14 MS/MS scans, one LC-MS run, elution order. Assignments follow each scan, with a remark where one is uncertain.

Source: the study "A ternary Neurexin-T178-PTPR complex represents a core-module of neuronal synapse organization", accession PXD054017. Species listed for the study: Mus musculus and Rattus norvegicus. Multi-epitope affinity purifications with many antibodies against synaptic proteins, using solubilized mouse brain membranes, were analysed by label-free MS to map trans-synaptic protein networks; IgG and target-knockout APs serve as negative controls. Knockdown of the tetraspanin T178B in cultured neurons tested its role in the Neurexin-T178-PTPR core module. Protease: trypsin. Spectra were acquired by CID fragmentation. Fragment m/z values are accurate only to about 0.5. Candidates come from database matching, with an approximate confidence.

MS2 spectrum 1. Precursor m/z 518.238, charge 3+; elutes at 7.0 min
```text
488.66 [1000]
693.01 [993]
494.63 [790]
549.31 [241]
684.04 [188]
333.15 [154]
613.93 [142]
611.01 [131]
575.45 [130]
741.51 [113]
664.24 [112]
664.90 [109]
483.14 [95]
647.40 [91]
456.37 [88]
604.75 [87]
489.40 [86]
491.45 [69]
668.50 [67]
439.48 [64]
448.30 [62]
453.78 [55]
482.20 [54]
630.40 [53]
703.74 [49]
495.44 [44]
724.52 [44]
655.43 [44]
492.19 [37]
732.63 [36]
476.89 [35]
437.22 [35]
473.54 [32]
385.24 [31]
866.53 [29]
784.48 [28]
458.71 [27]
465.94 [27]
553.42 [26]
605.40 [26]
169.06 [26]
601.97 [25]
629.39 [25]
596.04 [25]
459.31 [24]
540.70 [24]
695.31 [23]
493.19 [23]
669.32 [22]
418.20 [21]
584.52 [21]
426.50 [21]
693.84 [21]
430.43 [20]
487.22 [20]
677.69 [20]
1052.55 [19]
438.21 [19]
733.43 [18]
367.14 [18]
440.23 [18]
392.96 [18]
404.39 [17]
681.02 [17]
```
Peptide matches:
#1 APGTEGQQHQAN(deam)GEK (99%)
Calculated mass: 1551.6914 Da | Protein: Protein lifeguard 2 (Faim2, Q8K097)
Annotated peaks: b2 at 169.06 | y3 at 333.15 | b8^2 at 385.24 | y4 at 448.30 | b9^2 at 453.78 | b5 at 456.37 | y14-H2O^3 at 488.66 | y14^3 at 494.63 | y10^2 at 549.31 | b11^2 at 553.42 | y11-H2O^2 at 604.75 | b12^2 at 611.01 | y11^2 at 613.93 | y6-H2O at 629.39 | y6 at 647.40 | y12^2 at 664.24 | y13-H2O^2 at 684.04 | y13^2 at 693.01 | y14^2 at 741.51 | y7 at 784.48

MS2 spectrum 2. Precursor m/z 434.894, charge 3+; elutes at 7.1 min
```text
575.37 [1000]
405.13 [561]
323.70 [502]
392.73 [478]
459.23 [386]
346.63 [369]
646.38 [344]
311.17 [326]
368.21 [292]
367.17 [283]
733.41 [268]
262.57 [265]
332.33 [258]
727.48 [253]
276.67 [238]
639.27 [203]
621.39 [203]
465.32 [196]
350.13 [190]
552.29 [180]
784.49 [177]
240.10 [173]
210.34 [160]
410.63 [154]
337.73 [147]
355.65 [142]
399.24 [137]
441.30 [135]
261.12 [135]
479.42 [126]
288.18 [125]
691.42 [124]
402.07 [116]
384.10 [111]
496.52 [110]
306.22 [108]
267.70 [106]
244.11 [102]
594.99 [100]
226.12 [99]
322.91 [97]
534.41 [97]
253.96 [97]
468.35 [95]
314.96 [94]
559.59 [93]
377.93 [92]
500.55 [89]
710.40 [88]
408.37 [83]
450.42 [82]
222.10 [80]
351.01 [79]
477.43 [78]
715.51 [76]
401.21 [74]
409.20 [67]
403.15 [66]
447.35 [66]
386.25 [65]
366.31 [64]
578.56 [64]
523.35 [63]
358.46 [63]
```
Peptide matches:
#1 EKQPSSAKS(fo)ANK (70%)
#2 EKQPSSAK(fo)SANK (20%)
The peaks do not settle the modification site.
Annotated peaks, assuming the first: y2 at 261.12 | y6^2 at 323.70 | y3 at 332.33 | y7^2 at 367.17 | b3-H2O at 368.21 | b3 at 386.25 | y4 at 447.35 | y9^2 at 459.23 | b4-H2O at 465.32 | b9-H2O^2 at 477.43 | y10^2 at 523.35 | b5-H2O at 552.29 | y5 at 575.37 | y6 at 646.38 | y7 at 733.41

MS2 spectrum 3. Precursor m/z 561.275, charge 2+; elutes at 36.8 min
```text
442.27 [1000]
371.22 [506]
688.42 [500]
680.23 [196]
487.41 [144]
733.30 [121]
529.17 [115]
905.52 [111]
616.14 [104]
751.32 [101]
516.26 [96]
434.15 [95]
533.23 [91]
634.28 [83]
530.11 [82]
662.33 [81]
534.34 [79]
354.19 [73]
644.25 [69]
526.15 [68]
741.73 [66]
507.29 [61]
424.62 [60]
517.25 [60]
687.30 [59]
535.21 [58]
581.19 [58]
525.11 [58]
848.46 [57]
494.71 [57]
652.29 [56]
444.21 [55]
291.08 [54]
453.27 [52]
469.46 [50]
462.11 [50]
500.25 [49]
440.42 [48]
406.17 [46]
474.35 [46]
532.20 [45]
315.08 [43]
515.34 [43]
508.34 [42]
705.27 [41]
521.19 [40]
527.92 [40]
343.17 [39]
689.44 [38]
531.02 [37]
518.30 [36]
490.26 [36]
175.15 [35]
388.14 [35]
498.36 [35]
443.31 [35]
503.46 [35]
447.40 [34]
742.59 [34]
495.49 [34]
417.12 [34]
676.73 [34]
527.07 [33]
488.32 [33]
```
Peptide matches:
#1 (fo)-TSGC(cam)FVAPVR (65%)
#2 TS(fo)GC(cam)FVAPVR (20%)
#3 T(fo)SGC(cam)FVAPVR (10%)
The peaks do not settle the modification site.
Protein: Cerebellin-3 (Cbln3, Q9JHG0)
Annotated peaks, assuming the first: y1 at 175.15 | y3-NH3 at 354.19 | y3 at 371.22 | a4 at 406.17 | b4 at 434.15 | y4 at 442.27 | y4 13C at 443.31 | b5 at 581.19 | a6 at 652.29 | b6-H2O at 662.33 | b6 at 680.23 | y6 at 688.42 | y6 13C at 689.44 | b7-H2O at 733.30 | b7 at 751.32 | y8 at 905.52

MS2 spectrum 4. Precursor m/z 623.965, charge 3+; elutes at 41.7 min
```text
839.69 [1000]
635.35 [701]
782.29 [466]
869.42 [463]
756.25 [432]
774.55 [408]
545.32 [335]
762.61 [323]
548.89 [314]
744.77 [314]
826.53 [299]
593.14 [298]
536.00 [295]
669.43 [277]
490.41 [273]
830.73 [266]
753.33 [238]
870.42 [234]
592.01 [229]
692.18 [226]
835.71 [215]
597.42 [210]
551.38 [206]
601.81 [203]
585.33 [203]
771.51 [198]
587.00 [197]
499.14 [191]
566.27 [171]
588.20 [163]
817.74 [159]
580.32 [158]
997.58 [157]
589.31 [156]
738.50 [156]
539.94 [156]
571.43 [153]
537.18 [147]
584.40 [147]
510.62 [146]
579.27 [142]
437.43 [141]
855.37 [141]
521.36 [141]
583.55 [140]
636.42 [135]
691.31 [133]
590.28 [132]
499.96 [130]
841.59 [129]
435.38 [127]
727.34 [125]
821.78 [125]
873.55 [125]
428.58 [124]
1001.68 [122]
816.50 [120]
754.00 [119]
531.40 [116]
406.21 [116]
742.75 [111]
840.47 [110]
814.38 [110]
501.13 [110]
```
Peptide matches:
#1 VTQGTTSVVQSFNRGDC(pam) (75%)
Annotated peaks: b9^2 at 437.43 | y4 at 521.36 | y9^2 at 548.89 | y5 at 635.35 | y5 13C at 636.42 | y14^2 at 771.51 | b8 at 774.55 | y6 at 782.29 | y15^2 at 835.71 | b16^2 at 839.69 | y7 at 869.42 | y7 13C at 870.42 | b9 at 873.55 | y8 at 997.58 | b10 at 1001.68

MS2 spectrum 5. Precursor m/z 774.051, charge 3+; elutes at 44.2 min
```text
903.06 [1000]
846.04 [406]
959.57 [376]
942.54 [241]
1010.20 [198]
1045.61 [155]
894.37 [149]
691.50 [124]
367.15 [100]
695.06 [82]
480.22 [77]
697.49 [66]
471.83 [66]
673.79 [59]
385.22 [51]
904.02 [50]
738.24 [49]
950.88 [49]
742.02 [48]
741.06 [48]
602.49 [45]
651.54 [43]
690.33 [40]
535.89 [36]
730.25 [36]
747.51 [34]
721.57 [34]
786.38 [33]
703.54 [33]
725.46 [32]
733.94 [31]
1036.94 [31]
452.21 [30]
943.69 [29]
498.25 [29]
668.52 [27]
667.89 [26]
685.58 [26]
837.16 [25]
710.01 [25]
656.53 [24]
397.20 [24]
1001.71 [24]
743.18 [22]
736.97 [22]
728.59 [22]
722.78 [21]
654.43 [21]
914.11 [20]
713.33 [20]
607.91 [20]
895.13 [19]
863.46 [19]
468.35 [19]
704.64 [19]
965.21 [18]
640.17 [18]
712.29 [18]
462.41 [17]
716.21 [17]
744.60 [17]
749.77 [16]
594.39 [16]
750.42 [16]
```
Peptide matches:
#1 ETATLNC(pam)QSSGSKPAAQLTWR (70%)
Annotated peaks: b4-H2O at 385.22 | b5-H2O at 498.25 | y12^2 at 651.54 | y19-H2O^3 at 691.50 | y13^2 at 695.06 | y5 at 703.54 | y5 13C at 704.64 | b7-H2O at 786.38 | y15^2 at 846.04 | y16-H2O^2 or y16-NH3^2 at 894.37 | y16^2 at 903.06 | y8 at 942.54 | y8 13C at 943.69 | y17^2 at 959.57 | y18^2 at 1010.20 | y19^2 at 1045.61

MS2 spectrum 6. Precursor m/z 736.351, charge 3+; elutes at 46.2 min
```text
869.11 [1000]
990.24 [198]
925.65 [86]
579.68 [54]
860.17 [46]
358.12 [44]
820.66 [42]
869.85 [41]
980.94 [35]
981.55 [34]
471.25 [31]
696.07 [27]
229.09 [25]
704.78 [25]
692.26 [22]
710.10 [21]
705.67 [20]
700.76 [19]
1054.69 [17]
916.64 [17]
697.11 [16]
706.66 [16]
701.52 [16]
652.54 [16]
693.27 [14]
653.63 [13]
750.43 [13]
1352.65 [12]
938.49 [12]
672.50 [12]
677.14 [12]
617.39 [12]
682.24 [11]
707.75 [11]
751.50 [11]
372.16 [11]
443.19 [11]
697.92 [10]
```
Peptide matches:
#1 VEELPGDN(deam)GVEFTQDDSVKK (85%)
Calculated mass: 2206.0277 Da | Protein: F-box only protein 2 (Fbxo2, Q80UW2)
Annotated peaks: b2 at 229.09 | b3 at 358.12 | b4 at 471.25 | y16^3 at 579.68 | y15^2 at 820.66 | y16^2 at 869.11 | y17^2 at 925.65 | y18-H2O^2 at 980.94 | y18^2 at 990.24 | y12 at 1352.65

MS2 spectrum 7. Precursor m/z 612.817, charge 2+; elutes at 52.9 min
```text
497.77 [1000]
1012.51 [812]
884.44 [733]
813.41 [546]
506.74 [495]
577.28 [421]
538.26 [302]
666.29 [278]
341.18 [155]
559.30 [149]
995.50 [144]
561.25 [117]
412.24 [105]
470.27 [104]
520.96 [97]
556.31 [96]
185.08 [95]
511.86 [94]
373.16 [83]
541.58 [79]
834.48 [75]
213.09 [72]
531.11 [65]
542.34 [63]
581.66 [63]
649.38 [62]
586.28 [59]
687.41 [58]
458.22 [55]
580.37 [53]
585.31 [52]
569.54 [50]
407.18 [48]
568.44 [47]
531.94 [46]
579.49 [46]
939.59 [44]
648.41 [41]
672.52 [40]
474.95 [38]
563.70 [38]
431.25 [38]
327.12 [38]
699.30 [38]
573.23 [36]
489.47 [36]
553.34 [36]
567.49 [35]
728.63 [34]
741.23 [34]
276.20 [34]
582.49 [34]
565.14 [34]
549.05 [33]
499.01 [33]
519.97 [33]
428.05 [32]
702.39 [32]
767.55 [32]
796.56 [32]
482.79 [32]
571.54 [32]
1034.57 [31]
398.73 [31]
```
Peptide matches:
#1 LVQAFQFT(fo)DK (85%)
Calculated mass: 1223.6186 Da
Annotated peaks: a2 at 185.08 | b2 at 213.09 | b3 at 341.18 | y3-H2O at 373.16 | y6^2 at 407.18 | b4 at 412.24 | y8-H2O^2 at 497.77 | y8^2 at 506.74 | y4 at 538.26 | y9^2 at 556.31 | b5 at 559.30 | y5 at 666.29 | b6 at 687.41 | y6 at 813.41 | b7 at 834.48 | y7 at 884.44 | y8-NH3 at 995.50 | y8 at 1012.51

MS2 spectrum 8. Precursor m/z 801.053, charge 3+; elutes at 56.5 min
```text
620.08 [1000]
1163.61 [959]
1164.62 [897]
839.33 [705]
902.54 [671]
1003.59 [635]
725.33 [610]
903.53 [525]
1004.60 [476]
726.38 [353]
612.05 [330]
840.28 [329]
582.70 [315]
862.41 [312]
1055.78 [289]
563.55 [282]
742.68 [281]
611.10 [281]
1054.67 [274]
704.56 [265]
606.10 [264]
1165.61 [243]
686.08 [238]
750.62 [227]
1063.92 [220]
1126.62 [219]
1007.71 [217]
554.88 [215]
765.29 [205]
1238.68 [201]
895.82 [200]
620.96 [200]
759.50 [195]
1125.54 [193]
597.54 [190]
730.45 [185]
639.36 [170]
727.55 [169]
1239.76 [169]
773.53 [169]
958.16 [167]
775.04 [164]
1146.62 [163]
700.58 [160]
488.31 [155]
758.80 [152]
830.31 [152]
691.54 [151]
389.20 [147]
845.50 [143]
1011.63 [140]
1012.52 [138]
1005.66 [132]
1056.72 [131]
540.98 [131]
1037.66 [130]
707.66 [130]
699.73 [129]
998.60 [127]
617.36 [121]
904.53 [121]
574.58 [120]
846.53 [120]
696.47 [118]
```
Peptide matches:
#1 AHQQFINN(deam)GNIC(cam)TGDLEVIEK (60%)
#2 AHQQFIN(deam)NGNIC(cam)TGDLEVIEK (20%)
#3 AHQQFINNGN(deam)IC(cam)TGDLEVIEK (15%)
The peaks do not settle the modification site.
Protein: Phospholipid phosphatase-related protein type 1 (Plppr1, Q8BFZ2)
Annotated peaks, assuming the first: y3 at 389.20 | y4 at 488.31 | b10^2 at 563.55 | y10^2 at 582.70 | b5 at 612.05 | y5 at 617.36 | b11^2 at 620.08 | b12^2 at 699.73 | b6 at 725.33 | b6 13C at 726.38 | y6 at 730.45 | b13^2 at 750.62 | b7 or y15^2 at 839.33 | y7 at 845.50 | y16^2 at 895.82 | y8 at 902.54 | y9 at 1003.59 | y9 13C at 1004.60 | b9 at 1011.63 | b19-H2O^2 at 1054.67 | b10 at 1125.54 | y10 at 1163.61 | b11 at 1238.68 | b11 13C at 1239.76

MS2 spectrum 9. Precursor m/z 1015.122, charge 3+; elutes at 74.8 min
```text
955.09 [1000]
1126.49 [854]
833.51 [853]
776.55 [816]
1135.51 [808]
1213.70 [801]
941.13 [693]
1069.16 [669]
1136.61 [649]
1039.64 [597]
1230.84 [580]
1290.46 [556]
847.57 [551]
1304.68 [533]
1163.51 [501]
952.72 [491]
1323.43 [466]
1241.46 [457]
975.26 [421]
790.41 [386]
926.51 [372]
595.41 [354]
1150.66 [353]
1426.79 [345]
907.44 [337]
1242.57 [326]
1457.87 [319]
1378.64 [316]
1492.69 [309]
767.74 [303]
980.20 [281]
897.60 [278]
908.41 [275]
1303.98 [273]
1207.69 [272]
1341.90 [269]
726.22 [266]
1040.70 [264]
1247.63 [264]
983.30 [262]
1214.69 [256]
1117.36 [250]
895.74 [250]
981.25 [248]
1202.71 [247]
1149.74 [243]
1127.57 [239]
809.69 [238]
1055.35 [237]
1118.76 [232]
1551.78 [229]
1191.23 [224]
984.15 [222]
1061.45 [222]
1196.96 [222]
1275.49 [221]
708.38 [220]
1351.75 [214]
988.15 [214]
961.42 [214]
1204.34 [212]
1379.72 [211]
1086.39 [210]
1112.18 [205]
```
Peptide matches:
#1 GSEYFC(cam)YDLS(fo)QNPIQSSSDEITLSFK (80%)
Annotated peaks: y5 at 595.41 | y6 at 708.38 | y14^2 at 776.55 | y15^2 at 833.51 | y16^2 at 897.60 | b7 at 907.44 | y8 at 952.72 | y17^2 at 955.09 | y9 at 1039.64 | y9 13C at 1040.70 | y19^2 at 1069.16 | b9 at 1135.51 | b9 13C at 1136.61 | y20^2 at 1150.66 | y11 at 1213.70 | y11 13C at 1214.69 | y21^2 at 1230.84 | b22^2 at 1275.49 | b11 at 1378.64 | b11 13C at 1379.72 | b12 at 1492.69 | y14 at 1551.78

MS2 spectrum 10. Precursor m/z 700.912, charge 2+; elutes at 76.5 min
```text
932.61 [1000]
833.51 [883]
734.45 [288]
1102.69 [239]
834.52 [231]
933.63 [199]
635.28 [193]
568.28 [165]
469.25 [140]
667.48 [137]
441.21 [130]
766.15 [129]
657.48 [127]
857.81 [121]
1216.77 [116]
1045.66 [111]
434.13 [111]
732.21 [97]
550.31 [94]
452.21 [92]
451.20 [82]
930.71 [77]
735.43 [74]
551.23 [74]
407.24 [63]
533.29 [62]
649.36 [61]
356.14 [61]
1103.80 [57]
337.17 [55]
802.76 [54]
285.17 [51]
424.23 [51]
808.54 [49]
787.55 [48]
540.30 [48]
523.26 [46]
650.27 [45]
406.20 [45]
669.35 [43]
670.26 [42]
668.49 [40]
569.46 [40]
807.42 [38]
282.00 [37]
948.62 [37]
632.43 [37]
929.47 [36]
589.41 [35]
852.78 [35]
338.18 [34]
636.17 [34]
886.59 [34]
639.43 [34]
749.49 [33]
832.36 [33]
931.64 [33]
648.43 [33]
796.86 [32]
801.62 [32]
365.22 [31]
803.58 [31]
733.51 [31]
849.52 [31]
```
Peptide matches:
#1 SPNGLVVVS(fo)IFIK (85%)
Calculated mass: 1399.8075 Da
Annotated peaks: b4 at 356.14 | y3 at 407.24 | a5 at 441.21 | b5-H2O at 451.20 | b5-NH3 at 452.21 | b5 at 469.25 | a6 at 540.30 | b6-H2O at 550.31 | b6 at 568.28 | b6 13C at 569.46 | y5 at 635.28 | y5 13C at 636.17 | a7 at 639.43 | b7-H2O at 649.36 | y12^2 at 657.48 | b7 at 667.48 | b7 13C at 668.49 | y6 at 734.45 | y6 13C at 735.43 | b8-NH3 at 749.49 | y7 at 833.51 | y7 13C at 834.52 | y8 at 932.61 | y8 13C at 933.63 | y9 at 1045.66 | y10 at 1102.69 | y10 13C at 1103.80 | y11 at 1216.77

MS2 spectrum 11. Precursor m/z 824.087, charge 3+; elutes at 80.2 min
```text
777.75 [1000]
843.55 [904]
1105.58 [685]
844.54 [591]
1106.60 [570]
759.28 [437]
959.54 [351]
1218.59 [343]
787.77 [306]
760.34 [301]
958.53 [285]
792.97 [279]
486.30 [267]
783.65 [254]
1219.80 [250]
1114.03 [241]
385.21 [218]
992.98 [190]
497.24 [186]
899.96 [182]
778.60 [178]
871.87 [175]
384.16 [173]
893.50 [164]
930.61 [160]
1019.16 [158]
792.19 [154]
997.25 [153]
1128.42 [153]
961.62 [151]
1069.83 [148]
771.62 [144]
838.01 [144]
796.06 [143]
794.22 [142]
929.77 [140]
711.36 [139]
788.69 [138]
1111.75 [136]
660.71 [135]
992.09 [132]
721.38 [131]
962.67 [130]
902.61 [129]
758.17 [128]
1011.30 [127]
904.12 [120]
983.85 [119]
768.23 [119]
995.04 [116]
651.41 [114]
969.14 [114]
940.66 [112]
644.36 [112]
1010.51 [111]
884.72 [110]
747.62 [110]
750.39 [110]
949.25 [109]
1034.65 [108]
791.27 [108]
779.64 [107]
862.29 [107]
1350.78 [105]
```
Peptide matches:
#1 (fo)-QSPVNIETSHMIFDPFLTPLR (65%)
#2 QS(fo)PVNIETSHMIFDPFLTPLR (20%)
The peaks do not settle the modification site.
Annotated peaks, assuming the first: y3 at 385.21 | y4 at 486.30 | y13^2 at 787.77 | y14^2 at 838.01 | y7 at 843.55 | y7 13C at 844.54 | y15^2 at 902.61 | y8 at 958.53 | b17^2 at 992.98 | b18-H2O^2 at 1034.65 | y9 at 1105.58 | y9 13C at 1106.60 | y19^2 at 1114.03 | y10 at 1218.59

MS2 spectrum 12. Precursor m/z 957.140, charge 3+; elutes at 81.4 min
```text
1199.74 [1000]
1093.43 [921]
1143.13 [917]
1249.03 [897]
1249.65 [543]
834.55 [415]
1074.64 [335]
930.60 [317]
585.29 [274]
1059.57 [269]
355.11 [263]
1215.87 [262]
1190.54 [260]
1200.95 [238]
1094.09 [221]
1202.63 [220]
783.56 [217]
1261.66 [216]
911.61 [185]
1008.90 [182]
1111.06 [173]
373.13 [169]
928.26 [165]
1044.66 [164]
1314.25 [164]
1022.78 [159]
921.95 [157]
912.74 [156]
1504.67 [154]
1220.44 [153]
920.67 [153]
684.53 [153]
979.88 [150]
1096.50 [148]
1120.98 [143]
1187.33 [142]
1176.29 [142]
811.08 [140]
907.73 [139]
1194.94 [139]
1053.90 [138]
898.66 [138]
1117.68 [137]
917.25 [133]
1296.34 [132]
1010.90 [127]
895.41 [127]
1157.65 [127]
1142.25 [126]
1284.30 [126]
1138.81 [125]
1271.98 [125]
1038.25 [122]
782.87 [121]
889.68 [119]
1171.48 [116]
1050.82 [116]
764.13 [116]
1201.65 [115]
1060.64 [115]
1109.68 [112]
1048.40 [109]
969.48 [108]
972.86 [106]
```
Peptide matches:
#1 (fo)-ERLDQLFEMADQYQYQVVLVEPK (70%)
Annotated peaks: y3 at 373.13 | y5 at 585.29 | y6 at 684.53 | y7 at 783.56 | b13^2 at 834.55 | b14-H2O^2 at 889.68 | b14^2 at 898.66 | y8 at 911.61 | b7 at 930.60 | b15^2 at 979.88 | b8 at 1059.57 | b8 13C at 1060.64 | y9 at 1074.64 | b17^2 at 1093.43 | b18^2 at 1143.13 | b9 at 1190.54 | b19^2 at 1199.74 | y10 at 1202.63 | b20^2 at 1249.03 | b10 at 1261.66 | b12 at 1504.67

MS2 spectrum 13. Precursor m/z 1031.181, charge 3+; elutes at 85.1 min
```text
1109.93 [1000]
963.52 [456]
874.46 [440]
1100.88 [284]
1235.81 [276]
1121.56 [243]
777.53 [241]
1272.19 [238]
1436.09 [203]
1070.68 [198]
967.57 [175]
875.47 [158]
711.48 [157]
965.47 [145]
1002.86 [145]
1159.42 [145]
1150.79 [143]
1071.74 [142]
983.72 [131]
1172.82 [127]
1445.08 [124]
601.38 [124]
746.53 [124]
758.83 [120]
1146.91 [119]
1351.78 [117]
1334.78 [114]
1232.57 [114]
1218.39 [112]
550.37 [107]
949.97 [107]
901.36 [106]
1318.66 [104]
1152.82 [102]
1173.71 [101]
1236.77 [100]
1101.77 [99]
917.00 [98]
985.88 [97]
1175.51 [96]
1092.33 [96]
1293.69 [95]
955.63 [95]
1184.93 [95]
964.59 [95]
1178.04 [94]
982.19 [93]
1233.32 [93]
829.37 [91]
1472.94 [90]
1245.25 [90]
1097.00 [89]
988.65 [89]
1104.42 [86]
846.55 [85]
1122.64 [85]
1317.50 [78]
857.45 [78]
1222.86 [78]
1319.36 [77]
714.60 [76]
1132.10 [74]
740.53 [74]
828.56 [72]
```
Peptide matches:
#1 (fo)-EVVQGSFVPVPSFWGLVNSAWNLC(cam)SVGK (20%)
#2 EVVQGS(fo)FVPVPSFWGLVNSAWNLC(cam)SVGK (15%)
The peaks do not settle the modification site.
Annotated peaks, assuming the first: y5 at 550.37 | y7 at 777.53 | b8-NH3 at 857.45 | b8 at 874.46 | b8 13C at 875.47 | y8 at 963.52 | y8 13C at 964.59 | b10 at 1070.68 | b10 13C at 1071.74 | y20^2 at 1109.93 | y10 at 1121.56 | y10 13C at 1122.64 | y21^2 at 1159.42 | y22^2 at 1232.57 | y11 at 1235.81 | y11 13C at 1236.77 | y12-NH3 at 1317.50 | y12 at 1334.78 | b24^2 at 1351.78 | b26^2 at 1445.08

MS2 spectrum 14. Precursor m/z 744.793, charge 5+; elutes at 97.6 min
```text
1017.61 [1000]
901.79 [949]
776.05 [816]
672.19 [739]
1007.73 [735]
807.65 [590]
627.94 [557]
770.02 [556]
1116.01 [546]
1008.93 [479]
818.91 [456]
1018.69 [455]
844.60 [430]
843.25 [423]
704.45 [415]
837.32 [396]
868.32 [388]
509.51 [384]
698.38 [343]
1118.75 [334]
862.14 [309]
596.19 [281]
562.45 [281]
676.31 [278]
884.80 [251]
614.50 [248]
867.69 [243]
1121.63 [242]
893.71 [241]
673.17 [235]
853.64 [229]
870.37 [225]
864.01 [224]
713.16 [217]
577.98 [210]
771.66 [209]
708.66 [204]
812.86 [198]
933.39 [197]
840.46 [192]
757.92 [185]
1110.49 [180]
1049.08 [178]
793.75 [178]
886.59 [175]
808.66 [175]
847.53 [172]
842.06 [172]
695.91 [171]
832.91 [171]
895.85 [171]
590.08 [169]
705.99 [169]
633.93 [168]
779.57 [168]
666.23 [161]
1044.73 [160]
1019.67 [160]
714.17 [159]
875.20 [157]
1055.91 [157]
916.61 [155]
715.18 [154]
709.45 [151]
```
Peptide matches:
#1 MKIHGVVAFKC(cam)ENVATLDPITFETPESFISLPK picked at isotope +1 (90%)
Calculated mass: 3717.9150 Da
Annotated peaks: y9^2 at 509.51 | b18^3 at 672.19 | y6 at 704.45 | b13^2 at 757.92 | b21^3 at 776.05 | b14^2 at 807.65 | b15^2 at 843.25 | b16^2 at 893.71 | b24^3 at 901.79 | b18^2 at 1007.73 | y9 at 1017.61 | y9 13C at 1018.69 | y10 at 1118.75